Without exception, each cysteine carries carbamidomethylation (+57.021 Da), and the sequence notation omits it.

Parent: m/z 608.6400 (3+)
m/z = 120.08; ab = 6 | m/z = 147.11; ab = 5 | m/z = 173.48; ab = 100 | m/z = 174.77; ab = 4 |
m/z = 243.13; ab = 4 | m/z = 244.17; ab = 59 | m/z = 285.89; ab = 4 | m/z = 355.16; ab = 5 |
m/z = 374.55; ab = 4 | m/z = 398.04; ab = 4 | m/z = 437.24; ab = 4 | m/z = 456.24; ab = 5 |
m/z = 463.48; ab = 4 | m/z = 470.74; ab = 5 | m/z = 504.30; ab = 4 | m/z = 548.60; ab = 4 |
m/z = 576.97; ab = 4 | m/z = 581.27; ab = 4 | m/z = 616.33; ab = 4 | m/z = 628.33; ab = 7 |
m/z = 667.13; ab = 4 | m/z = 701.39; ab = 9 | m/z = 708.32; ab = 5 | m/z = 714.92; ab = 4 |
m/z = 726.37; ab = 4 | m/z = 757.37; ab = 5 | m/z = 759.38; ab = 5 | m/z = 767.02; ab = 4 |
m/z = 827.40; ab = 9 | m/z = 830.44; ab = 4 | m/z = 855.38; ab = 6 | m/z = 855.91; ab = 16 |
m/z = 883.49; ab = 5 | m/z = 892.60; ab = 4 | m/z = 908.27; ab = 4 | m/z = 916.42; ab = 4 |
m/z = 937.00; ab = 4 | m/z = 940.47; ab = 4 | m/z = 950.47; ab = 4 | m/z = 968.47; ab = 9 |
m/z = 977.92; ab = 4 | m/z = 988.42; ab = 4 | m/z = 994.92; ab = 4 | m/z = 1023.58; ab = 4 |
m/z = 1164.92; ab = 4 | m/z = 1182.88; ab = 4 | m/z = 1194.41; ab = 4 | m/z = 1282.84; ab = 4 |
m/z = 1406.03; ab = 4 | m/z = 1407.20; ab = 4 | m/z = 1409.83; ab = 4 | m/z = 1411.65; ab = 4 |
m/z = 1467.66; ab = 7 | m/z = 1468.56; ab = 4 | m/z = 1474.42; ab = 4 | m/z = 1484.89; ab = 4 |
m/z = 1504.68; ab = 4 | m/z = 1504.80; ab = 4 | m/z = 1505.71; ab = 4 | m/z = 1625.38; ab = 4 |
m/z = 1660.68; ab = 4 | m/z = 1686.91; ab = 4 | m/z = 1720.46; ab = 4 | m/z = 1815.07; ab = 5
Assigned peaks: 147.11 (y1); 244.17 (y2); 456.24 (y4); 628.33 (y6); 757.37 (y7); 726.37 (y13++); 827.40 (y15++); 855.91 (y16++); 708.32 (b7); 855.38 (b8); 968.47 (b9); 355.16 (b4-H2O); 940.47 (a9); 120.08 (Imm-F)
Possible identities: {"IGDSLAEFLVEATPDPK plus a sodium ion in place of a proton (+21.982 Da), site not determined": "90%"}
Neutral mass: 1822.898 Da

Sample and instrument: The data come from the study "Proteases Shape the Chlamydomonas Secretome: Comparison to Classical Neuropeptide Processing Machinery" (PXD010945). Organism: Chlamydomonas reinhardtii. Conditions of this sample: material: soluble secretome of mating gametes; extract: SDS-PAGE gel slice, tryptic digest. Enzymatic digestion was performed using trypsin. Mass spectrometer: Orbitrap Fusion. Fragmentation method: HCD.